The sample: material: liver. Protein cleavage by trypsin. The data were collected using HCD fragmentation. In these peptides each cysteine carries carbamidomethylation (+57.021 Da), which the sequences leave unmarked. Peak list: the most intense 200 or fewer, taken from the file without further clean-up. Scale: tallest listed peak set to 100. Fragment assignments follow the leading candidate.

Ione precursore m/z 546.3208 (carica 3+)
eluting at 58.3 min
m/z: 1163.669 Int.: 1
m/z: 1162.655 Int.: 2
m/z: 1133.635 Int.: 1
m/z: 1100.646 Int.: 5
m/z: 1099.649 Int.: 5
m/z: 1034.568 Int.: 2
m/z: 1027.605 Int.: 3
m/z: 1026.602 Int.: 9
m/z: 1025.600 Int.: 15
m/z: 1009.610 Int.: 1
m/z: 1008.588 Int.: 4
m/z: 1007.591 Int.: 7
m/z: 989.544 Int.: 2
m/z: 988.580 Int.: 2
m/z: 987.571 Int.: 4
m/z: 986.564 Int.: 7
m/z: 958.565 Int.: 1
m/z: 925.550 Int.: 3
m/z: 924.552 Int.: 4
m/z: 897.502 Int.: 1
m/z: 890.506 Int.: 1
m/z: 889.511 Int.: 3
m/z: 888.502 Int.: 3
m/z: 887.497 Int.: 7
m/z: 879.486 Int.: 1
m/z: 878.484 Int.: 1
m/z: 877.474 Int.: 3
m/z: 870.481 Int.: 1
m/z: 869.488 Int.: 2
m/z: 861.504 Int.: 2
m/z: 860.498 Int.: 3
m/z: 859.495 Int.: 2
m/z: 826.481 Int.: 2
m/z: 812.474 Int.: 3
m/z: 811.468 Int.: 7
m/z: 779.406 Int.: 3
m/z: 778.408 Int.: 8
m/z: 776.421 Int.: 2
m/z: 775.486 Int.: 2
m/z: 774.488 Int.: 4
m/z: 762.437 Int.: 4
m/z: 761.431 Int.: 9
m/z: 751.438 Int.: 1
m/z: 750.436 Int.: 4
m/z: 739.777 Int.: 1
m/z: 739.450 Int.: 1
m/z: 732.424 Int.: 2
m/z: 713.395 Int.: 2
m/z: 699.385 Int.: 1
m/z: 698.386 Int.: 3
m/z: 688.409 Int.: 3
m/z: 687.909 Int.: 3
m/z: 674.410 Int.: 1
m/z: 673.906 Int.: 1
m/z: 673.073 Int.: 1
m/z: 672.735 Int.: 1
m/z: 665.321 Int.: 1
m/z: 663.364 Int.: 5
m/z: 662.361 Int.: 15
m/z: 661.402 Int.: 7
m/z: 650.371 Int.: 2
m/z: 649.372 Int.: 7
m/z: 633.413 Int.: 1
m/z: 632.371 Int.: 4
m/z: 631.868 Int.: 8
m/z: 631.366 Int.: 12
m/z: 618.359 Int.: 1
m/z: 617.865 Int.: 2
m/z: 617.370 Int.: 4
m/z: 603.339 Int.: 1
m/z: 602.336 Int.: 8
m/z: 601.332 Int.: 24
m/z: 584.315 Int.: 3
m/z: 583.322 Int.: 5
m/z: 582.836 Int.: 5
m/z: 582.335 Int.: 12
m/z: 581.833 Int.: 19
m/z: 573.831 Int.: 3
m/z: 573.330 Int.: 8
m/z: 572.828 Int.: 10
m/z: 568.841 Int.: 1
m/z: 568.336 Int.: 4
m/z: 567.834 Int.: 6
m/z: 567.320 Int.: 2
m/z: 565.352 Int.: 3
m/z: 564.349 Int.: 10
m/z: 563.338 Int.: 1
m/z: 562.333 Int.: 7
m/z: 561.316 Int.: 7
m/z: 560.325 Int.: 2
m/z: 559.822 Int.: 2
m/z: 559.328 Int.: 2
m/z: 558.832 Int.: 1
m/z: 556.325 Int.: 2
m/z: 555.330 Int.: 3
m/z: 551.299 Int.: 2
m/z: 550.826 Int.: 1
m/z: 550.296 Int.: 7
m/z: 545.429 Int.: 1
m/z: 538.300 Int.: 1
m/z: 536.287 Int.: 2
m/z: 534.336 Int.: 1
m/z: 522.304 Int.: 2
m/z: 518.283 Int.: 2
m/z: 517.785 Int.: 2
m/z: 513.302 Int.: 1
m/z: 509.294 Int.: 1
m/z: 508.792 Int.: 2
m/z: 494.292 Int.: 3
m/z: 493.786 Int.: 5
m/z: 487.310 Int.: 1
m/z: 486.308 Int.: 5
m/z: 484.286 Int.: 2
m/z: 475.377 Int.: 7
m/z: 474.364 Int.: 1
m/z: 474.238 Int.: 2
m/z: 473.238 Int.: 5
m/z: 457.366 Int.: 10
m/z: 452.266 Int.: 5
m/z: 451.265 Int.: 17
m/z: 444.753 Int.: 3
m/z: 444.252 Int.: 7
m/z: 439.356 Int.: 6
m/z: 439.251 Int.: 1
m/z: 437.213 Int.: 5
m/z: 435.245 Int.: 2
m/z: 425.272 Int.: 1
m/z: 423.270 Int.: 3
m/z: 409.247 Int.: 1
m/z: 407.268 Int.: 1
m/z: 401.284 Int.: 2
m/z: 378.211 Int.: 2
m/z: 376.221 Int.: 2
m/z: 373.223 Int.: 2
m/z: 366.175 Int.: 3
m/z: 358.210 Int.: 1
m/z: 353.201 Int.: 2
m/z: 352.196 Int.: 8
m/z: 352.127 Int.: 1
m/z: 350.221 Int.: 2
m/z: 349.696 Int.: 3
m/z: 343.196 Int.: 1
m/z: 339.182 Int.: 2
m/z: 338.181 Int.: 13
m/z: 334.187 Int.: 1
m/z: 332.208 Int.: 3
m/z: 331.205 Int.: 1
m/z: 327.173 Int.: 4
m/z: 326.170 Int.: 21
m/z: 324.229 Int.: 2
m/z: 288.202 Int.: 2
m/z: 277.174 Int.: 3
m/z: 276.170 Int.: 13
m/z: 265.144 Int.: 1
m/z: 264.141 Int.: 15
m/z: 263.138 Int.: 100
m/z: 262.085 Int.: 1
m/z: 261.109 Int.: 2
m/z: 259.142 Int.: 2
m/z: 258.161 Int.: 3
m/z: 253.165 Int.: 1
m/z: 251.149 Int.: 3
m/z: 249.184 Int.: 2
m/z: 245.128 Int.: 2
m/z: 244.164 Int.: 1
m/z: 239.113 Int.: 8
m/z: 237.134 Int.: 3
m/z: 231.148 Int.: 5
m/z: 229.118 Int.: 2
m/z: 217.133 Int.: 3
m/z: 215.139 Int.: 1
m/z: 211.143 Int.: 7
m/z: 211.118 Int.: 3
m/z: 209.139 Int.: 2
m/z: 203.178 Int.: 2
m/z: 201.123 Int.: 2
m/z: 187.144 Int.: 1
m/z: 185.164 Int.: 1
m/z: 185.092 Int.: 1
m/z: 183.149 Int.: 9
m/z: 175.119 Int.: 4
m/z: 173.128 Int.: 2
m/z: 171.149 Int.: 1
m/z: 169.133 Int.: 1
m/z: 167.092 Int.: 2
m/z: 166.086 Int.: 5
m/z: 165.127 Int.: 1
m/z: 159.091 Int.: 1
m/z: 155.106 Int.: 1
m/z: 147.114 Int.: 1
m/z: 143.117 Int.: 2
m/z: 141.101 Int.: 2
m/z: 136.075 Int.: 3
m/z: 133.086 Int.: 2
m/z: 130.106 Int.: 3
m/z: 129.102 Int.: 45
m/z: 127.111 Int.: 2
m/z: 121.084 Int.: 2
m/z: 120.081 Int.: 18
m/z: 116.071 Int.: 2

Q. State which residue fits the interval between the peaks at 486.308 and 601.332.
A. A difference of 115.024 is observed; it matches aspartate (D), residue mass 115.027.

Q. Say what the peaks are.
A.
166.086	y1
263.138	y2
376.221	y3
713.395	y6
826.481	y7
276.170	b2
373.223	b3
486.308	b4
601.332	b5
698.386	b6
349.696	b6(2+)
811.468	b7
924.552	b8
1025.600	b9
513.302	b9(2+)
1162.655	b10
581.833	b10(2+)
631.366	b11(2+)
687.909	b12(2+)
245.128	y2-18
358.210	y3-18
1133.635	y10-18
567.320	y10-18(2+)
258.161	b2-18
259.142	b2-17
583.322	b5-18
1007.591	b9-18
572.828	b10-18(2+)
183.149	int PL-28
187.144	int IT-28
201.123	int LD-28
209.139	int HV-28
211.118	int TH-28
211.143	int PL
215.139	int IT
229.118	int LD
237.134	int HV
239.113	int TH
324.229	int PLI
326.170	int PLD
334.187	int ITH-18
338.181	int THV
352.196	int ITH
425.272	int PLIT
439.251	int LDPL
451.265	int ITHV
473.238	int FPLD
562.333	int PLITH
661.402	int PLITHV
120.081	imm F
121.084	imm F M+1
264.141	y2 M+1
265.144	y2 M+2
277.174	b2 M+1
327.173	int PLD M+1
339.182	int THV M+1
353.201	int ITH M+1
452.266	int ITHV M+1
474.238	int FPLD M+1
487.310	b4 M+1
563.338	int PLITH M+1
573.330	b10-18(2+) M+1
573.831	b10-18(2+) M+2
582.335	b10(2+) M+1
582.836	b10(2+) M+2
602.336	b5 M+1
603.339	b5 M+2
631.868	b11(2+) M+1
632.371	b11(2+) M+2
688.409	b12(2+) M+1
699.385	b6 M+1
812.474	b7 M+1
925.550	b8 M+1
1008.588	b9-18 M+1
1026.602	b9 M+1
1027.605	b9 M+2

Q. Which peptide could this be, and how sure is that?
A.
1. KFPLDPLITHVLPF (prob. 0.99)

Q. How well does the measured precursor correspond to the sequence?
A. Error in ppm: +1.0 (calculated m/z 546.3202).

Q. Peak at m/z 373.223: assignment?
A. Assignment for m/z 373.223: b3, i.e. the first 3 residues (KFP), charge 1+.

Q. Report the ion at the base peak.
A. The peak at m/z 263.138 comes from y2, that is, the last 2 residues (PF), charge 1+.

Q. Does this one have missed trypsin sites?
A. 1 missed: after K1.